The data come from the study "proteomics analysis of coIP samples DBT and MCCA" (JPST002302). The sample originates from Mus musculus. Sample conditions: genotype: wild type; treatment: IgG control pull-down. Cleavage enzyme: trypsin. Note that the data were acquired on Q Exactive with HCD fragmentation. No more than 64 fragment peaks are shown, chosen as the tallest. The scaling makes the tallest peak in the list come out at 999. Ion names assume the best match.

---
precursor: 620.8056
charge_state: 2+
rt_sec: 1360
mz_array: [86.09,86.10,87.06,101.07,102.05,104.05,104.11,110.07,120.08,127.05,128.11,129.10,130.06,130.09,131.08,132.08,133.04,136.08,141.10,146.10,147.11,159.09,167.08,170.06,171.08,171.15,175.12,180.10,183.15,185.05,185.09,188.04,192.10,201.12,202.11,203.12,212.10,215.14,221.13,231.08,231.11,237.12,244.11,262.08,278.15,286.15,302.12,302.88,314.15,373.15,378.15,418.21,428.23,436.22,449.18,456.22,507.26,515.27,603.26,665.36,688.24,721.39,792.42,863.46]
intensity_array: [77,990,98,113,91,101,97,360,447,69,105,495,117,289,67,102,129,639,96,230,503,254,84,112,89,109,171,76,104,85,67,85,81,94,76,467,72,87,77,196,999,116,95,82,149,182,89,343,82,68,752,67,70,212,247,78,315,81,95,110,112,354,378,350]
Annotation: 147.11 (y1), 278.15 (y2), 436.22 (y4), 507.26 (y5), 721.39 (y7), 792.42 (y8), 863.46 (y9), 231.11 (b2), 378.15 (b3), 449.18 (b4), 129.10 (y1-H2O), 130.09 (y1-NH3), 418.21 (y4-H2O), 314.15 (b3-CH4SO), 456.22 (b5-CH4SO), 603.26 (b6-H2O), 146.10 (a1), 203.12 (a2), 215.14 (TL internal), 86.10 (L/I immonium), 104.05 (M immonium), 120.08 (F immonium)
Proposed peptides: {"(+26)-FGM(ox)AATLAGTMK": "90%"}
Explained intensity: 59%; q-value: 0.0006; Source protein: Very long-chain specific acyl-CoA dehydrogenase, mitochondrial (Acadvl, P50544); Residues: 343-354; Measured neutral mass: 1239.597 Da; Stretches of unproven order: F1-G2, T6-L7, G9-T10